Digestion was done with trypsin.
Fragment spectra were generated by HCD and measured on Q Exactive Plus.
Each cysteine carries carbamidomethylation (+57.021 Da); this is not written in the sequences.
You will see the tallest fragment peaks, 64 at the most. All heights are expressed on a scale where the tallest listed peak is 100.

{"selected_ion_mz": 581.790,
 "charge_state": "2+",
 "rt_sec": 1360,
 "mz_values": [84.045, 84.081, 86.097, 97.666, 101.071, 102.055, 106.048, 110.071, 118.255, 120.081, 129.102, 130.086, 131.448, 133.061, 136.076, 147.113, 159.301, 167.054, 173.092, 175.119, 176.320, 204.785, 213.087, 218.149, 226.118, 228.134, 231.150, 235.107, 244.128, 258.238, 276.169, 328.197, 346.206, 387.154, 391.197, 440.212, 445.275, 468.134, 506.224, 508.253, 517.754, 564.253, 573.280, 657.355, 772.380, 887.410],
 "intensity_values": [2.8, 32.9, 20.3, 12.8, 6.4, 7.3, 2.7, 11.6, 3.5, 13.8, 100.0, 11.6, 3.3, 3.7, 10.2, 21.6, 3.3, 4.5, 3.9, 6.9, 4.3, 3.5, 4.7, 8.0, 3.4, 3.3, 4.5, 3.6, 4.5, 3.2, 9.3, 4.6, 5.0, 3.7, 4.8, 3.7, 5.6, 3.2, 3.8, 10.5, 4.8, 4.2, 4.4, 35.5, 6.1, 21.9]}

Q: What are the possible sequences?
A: FKDN[Deamidated]PDVQAK (99%)

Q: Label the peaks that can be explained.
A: 84.05 Q-NH3 immonium | 84.08 K-NH3 immonium | 101.07 Q immonium | 120.08 F immonium | 129.10 y1-H2O | 130.09 y1-NH3 | 147.11 y1 | 218.15 y2 | 276.17 b2 | 328.20 y3-H2O | 346.21 y3 | 391.20 b3 | 440.21 int. PDVQ | 445.28 y4 | 506.22 b4 | 508.25 y9 2+ | 573.28 precursor-NH3 2+ | 657.36 y6 | 772.38 y7 | 887.41 y8